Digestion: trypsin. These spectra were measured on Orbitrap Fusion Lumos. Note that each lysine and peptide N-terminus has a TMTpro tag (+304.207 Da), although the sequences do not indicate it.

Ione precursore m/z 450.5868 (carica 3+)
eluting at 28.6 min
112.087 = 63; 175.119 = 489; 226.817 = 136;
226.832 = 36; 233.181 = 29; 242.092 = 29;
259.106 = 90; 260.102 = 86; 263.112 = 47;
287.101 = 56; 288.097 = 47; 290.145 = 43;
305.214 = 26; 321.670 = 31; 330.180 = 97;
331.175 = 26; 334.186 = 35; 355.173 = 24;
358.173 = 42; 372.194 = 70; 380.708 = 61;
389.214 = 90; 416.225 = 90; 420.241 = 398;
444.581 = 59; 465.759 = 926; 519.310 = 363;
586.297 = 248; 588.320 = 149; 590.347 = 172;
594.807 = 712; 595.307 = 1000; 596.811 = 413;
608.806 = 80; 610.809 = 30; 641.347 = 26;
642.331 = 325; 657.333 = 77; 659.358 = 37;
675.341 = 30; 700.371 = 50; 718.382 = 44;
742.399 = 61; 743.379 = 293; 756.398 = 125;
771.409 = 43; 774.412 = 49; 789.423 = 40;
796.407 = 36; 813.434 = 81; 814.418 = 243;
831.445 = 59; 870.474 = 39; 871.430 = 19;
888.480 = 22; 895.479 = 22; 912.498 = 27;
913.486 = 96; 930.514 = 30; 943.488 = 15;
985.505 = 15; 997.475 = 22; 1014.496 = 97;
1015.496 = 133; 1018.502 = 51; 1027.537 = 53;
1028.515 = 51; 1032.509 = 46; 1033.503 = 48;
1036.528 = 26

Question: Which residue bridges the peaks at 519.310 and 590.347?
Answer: The residue mass of alanine (A) is 71.037, which matches the gap of 71.037.

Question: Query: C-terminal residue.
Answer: R, that is, arginine.

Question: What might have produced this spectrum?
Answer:
1) DVATGGRVDR, 99%

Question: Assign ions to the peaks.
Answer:
175.119 y1
290.145 y2
389.214 y3
659.358 y6
330.180 y6^2
380.708 y7^2
831.445 y8
416.225 y8^2
930.514 y9
465.759 y9^2
420.241 b1
519.310 b2
590.347 b3
588.320 b9^2
641.347 y6-H2O
642.331 y6-NH3
321.670 y6-NH3^2
742.399 y7-H2O
743.379 y7-NH3
813.434 y8-H2O
814.418 y8-NH3
912.498 y9-H2O
913.486 y9-NH3
444.581 precursor-H2O^3
112.087 R-NH3 immonium
305.214 intact tag

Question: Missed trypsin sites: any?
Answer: After R7; 1 in total.

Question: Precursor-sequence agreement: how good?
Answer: m/z calculated: 450.5867. Resulting error: +0.2 ppm.

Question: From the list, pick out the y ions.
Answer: y1, y2, y3, y6, y7, y8 and y9.